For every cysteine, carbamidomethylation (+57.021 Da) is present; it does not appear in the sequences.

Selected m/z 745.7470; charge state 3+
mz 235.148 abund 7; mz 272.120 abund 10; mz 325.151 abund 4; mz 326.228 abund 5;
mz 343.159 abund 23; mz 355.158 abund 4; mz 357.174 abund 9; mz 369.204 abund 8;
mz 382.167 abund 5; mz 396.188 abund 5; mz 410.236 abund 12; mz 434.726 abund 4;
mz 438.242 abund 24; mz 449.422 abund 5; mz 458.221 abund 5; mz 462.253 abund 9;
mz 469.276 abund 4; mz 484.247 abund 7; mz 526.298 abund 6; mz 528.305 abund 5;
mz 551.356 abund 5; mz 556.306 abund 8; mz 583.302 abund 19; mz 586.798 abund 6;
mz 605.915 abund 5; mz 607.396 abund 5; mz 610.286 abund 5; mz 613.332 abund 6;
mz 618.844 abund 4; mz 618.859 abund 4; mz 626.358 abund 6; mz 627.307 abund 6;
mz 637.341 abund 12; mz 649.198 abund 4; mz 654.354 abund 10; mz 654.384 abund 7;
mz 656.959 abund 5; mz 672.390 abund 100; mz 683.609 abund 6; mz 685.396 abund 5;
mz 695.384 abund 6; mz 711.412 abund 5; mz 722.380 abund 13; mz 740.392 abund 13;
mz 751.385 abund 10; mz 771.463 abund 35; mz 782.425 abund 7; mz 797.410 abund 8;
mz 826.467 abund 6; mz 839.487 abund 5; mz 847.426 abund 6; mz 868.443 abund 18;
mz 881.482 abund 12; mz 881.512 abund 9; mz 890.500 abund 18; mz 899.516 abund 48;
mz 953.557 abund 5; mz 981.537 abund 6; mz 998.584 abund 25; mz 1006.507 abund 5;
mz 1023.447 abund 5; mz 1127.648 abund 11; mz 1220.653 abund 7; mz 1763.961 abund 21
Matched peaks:
462.253	y4
672.390	y6
771.463	y7
899.516	y8
998.584	y9
826.467	y16²⁺
890.500	y17²⁺
272.120	b3
343.159	b4
740.392	b8
797.410	b9
868.443	b10
981.537	b11
654.384	y6-H2O
881.512	y8-H2O
618.844	y11-H2O²⁺
881.482	y17-H2O²⁺
325.151	b4-H2O
722.380	b8-H2O
469.276	internal LQQV
484.247	internal QQVQ
Peptide matches: {"DGVALQGVGALQQVQVPIIDSK": 0.99}
PTMs: none; Molecular formula: C98H167N27O32; Bonds covered: 13 of 21; Protein match: Serine protease 33-like isoform X1 (LOC113111998, A0A6P6QIR8); Location: 168-189; Order not fixed by the main ion series: D1-V3, G7-V8, P17-I18, I19-K22

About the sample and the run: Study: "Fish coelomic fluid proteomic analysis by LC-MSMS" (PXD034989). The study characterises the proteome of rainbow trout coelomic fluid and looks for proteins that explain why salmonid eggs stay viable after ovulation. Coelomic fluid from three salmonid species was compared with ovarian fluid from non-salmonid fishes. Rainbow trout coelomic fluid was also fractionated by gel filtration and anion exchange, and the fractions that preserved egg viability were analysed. Proteolysis: trypsin. What were the spectra measured on? timsTOF Pro.